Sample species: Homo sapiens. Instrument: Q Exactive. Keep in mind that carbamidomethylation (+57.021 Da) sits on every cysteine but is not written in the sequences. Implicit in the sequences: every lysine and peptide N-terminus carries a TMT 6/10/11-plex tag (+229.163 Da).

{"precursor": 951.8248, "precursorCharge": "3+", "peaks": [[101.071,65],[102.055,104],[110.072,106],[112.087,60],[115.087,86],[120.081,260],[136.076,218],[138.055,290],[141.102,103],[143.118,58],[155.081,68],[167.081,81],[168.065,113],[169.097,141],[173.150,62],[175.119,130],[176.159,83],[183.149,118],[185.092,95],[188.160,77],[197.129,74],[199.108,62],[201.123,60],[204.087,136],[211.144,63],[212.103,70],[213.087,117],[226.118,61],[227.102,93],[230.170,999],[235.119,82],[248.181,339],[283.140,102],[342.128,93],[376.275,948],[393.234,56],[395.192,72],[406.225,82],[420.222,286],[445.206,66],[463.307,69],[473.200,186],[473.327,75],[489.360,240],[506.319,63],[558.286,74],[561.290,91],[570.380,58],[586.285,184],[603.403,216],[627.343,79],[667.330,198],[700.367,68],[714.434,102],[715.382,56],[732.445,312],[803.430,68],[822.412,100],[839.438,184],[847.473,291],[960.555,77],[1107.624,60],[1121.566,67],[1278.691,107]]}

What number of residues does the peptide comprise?
The peptide has 20 residues.

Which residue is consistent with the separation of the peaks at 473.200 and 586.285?
The residue mass of leucine or isoleucine (L/I) is 113.084, which matches the gap of 113.085.

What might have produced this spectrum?
Y(+79.97)LPRPANPDEIGNFIDENLK
Confidence: secure

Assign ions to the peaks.
102.055 [immonium E] | 112.087 [immonium R-NH3] | 120.081 [immonium F] | 136.076 [immonium Y] | 141.102 [int. PA-CO] | 169.097 [int. PA] | 183.149 [int. LP-CO] | 185.092 [int. PD-CO] | 211.144 [int. LP] | 212.103 [int. NP] | 213.087 [int. PD] | 230.170 [whole tag] | 283.140 [int. PAN] | 342.128 [int. PDE] | 376.275 [y1+] | 420.222 [b4++] | 445.206 [a1+] | 473.200 [b1+] | 489.360 [y2+] | 558.286 [a2+] | 561.290 [b7++] | 586.285 [b2+] | 603.403 [y3+] | 667.330 [b9++] | 714.434 [y4-H2O+] | 732.445 [y4+] | 822.412 [b4-NH3+] | 839.438 [b4+] | 847.473 [y5+] | 960.555 [y6+] | 1107.624 [y7+] | 1121.566 [b7+] | 1278.691 [y9+]

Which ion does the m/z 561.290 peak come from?
m/z 561.290 is b7++: the first 7 residues (YLPRPAN), charge 2+.

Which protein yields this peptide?
Cadherin-1 (CDH1, P12830), residues 797 to 816.

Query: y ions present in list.
y1, y2, y3, y4, y5, y6, y7 and y9.

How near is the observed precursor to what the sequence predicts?
Calculated m/z: 951.8245; error: +0.4 ppm.